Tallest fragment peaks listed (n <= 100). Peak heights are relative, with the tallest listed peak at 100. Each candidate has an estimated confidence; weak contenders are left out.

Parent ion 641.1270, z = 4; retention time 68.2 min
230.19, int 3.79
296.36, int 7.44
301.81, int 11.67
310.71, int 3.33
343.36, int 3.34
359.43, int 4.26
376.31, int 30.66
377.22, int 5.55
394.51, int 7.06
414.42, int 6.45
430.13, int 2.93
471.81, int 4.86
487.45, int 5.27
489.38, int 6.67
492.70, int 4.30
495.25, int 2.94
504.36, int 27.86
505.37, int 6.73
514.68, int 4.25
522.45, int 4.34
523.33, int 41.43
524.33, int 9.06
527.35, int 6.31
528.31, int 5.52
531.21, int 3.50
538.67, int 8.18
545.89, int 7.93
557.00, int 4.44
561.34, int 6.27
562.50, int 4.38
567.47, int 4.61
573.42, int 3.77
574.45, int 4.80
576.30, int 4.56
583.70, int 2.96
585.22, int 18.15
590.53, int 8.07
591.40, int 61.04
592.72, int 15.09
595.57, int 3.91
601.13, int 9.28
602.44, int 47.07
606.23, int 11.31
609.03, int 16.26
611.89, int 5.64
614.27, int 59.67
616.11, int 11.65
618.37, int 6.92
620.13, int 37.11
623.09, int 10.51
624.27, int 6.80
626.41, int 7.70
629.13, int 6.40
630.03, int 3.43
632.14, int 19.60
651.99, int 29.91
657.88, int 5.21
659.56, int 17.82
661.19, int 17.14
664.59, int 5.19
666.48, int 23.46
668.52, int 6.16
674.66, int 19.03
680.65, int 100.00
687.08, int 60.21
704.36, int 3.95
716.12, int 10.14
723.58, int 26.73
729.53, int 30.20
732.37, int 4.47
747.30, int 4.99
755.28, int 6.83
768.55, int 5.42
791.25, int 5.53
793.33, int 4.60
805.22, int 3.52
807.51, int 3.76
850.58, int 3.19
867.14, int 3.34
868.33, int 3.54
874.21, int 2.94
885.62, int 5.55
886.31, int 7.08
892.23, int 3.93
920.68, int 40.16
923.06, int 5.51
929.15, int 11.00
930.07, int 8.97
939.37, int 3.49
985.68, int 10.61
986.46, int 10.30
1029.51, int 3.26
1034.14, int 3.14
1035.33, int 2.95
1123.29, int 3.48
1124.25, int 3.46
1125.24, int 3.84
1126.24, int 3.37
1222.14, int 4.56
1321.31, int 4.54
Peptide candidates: {"[+229.1629]-HGVPPPC[+57.0215]K[+229.1629]PLASASISQK[+229.1629]": 0.99}
Calculated monoisotopic mass: 2560.4768 Da | Precursor mass error: +0.8 ppm | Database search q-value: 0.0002 | Taxon: Homo sapiens | Precursor neutral mass: 2560.479 Da | Order not shown by the fragments: H1-V3, P6-K8, P9-A11, A13-S14
Peak assignments: 376.31 is y1, 377.22 is y1 M+1, 504.36 is y2, 523.33 is b3, 524.33 is b3 M+1, 538.67 is b11(3+), 573.42 is y3-H2O, 591.40 is y3, 602.44 is b4-H2O, 616.11 is y10(2+), 620.13 is b14(3+), 666.48 is b8(2+), 680.65 is y15(3+), 687.08 is b16(3+), 729.53 is b17(3+), 850.58 is b12(2+), 920.68 is b14-H2O(2+), 923.06 is y13(2+)

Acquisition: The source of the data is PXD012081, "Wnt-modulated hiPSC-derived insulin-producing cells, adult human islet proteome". Taxon: Homo sapiens. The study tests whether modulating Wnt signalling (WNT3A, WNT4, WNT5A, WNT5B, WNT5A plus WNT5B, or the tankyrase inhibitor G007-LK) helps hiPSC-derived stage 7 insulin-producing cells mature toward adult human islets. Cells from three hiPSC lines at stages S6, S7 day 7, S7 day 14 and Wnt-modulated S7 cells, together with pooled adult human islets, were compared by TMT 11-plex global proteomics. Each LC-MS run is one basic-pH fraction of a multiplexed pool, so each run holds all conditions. The sample: run type: fraction series; material: hiPSC-derived pancreatic endocrine cells and adult pancreatic islets (mixed in TMT pool); extract: basic pH reversed-phase peptide fraction. Enzyme used for proteolysis: trypsin. Fragment spectra were generated by CID and measured on Orbitrap Fusion. Fragments were measured at unit resolution, so match them within 0.5 m/z.